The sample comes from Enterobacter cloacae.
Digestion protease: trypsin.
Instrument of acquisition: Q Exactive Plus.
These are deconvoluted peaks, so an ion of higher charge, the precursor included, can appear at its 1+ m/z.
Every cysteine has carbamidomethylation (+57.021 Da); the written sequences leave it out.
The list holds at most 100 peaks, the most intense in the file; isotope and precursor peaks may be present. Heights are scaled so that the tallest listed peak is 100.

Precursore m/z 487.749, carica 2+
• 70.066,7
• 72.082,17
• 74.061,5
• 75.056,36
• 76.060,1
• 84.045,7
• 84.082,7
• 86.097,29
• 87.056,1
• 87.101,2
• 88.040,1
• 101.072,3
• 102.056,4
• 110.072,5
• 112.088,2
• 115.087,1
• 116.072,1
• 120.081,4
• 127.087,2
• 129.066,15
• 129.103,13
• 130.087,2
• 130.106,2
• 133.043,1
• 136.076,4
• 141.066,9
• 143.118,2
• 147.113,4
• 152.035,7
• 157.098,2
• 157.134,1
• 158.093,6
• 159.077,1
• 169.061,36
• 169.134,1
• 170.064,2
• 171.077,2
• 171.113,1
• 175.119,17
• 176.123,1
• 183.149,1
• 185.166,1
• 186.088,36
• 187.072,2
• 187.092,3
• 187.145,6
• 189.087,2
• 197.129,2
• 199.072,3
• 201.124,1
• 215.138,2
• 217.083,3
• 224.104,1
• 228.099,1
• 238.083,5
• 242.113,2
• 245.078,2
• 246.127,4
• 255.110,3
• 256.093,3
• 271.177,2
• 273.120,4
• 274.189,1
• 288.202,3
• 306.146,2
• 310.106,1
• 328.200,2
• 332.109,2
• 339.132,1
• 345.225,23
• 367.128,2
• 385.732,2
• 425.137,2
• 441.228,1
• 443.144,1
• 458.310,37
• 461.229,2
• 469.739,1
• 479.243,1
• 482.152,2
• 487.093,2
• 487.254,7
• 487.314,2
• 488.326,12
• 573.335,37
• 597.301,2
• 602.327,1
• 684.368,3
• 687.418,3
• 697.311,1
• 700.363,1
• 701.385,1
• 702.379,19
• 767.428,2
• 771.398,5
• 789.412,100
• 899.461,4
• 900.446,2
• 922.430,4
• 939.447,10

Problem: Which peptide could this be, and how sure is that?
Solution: GQSEDLGLR, probability 99%

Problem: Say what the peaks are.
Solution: 84.045 [Imm-E-H2O]; 86.097 [Imm-L/I]; 87.101 [Imm-L/I isotope]; 88.040 [Imm-D]; 101.072 [Imm-Q]; 102.056 [Imm-E]; 112.088 [Imm-R-NH3]; 143.118 [internal LG-CO]; 158.093 [a2]; 169.061 [b2-NH3]; 170.064 [b2-NH3 isotope]; 171.113 [internal LG]; 175.119 [y1]; 176.123 [y1 isotope]; 186.088 [b2]; 187.092 [b2 isotope]; 189.087 [internal SE-CO]; 199.072 [internal SE-H2O]; 217.083 [internal SE]; 245.078 [internal ED]; 255.110 [b3-H2O]; 256.093 [b3-NH3]; 271.177 [y2-NH3]; 273.120 [b3]; 288.202 [y2]; 328.200 [y3-NH3]; 332.109 [internal SED]; 345.225 [y3]; 458.310 [y4]; 573.335 [y5]; 684.368 [y6-H2O]; 702.379 [y6]; 771.398 [y7-H2O]; 789.412 [y7]; 899.461 [y8-H2O]; 900.446 [y8-NH3]

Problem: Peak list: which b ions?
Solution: b2 and b3.